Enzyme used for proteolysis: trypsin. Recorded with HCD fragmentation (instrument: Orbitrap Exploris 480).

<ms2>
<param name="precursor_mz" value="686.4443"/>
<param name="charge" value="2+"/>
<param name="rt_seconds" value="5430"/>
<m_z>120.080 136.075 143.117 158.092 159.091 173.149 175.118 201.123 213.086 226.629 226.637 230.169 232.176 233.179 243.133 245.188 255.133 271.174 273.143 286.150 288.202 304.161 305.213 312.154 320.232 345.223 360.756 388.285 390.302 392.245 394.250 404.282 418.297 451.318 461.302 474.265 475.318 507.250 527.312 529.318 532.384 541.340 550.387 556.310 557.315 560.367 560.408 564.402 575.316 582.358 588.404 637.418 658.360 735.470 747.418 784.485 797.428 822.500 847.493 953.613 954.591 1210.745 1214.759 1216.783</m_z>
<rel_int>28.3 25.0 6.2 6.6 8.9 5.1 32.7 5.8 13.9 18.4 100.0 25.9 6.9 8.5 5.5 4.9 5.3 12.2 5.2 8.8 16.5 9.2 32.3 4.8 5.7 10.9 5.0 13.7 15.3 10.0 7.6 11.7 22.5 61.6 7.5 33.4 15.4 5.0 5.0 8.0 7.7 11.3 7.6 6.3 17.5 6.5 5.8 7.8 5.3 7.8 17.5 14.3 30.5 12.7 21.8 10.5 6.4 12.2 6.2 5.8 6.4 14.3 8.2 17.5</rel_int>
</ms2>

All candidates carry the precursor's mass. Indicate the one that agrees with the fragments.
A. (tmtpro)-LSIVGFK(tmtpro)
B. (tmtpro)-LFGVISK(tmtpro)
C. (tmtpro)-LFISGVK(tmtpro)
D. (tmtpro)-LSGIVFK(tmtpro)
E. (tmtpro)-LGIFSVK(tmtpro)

Choice E, (tmtpro)-LGIFSVK(tmtpro).

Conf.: 0.99
Matched peaks:
  451.318 y1+
  550.387 y2+
  637.418 y3+
  784.485 y4+
  954.591 y6+
  418.297 b1+
  475.318 b2+
  588.404 b3+
  735.470 b4+
  822.500 b5+
  390.302 a1+
  560.408 a3+
  120.080 immonium F
  305.213 tag ion